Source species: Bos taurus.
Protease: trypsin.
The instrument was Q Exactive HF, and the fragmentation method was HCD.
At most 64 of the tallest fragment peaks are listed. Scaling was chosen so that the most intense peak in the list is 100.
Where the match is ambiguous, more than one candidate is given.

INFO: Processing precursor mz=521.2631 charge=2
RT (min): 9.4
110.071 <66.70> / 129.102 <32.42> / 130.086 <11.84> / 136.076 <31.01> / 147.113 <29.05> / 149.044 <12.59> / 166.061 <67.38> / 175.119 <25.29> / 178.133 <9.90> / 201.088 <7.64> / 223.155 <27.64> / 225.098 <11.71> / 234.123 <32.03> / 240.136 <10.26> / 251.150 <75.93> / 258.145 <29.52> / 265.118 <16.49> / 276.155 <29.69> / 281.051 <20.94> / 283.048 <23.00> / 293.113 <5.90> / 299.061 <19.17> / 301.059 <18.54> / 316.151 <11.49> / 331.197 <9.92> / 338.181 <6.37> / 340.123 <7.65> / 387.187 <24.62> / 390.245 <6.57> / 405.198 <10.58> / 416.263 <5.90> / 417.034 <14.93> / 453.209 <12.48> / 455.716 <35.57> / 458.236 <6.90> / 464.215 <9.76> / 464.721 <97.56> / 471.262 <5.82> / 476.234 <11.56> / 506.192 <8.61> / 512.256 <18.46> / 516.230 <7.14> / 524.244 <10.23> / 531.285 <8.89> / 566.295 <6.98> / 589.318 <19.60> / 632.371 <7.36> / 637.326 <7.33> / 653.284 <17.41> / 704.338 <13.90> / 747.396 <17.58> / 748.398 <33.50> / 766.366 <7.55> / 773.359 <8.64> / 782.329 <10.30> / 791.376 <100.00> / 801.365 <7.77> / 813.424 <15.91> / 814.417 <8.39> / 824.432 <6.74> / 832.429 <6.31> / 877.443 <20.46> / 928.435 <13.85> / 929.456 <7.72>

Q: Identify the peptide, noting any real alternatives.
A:
1. IHSDLAEEK (confidence 99%)

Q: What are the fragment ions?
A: 791.376 is y7+, 464.721 is y8++, 251.150 is b2+, 110.071 is H immonium, 455.716 is y8-H2O++, 129.102 is y1-H2O+, 276.155 is y2+, 258.145 is y2-H2O+, 147.113 is y1+, 223.155 is a2+, 387.187 is y3-H2O+, 589.318 is y5+, 512.256 is parent-H2O++, 704.338 is y6+, 928.435 is y8+, 453.209 is b4+, 130.086 is y1-NH3+, 225.098 is HS internal, 476.234 is y4+, 316.151 is SDL internal, 405.198 is y3+, 773.359 is y7-H2O+, 340.123 is HSD internal, 201.088 is AE internal, 766.366 is b7+, 637.326 is b6+, 566.295 is b5+, 338.181 is b3+

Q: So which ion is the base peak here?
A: m/z 791.376 is assigned as y7+, that is, the last 7 residues (SDLAEEK), charge 1+.

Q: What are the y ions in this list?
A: y1, y2, y3, y4, y5, y6, y7 and y8.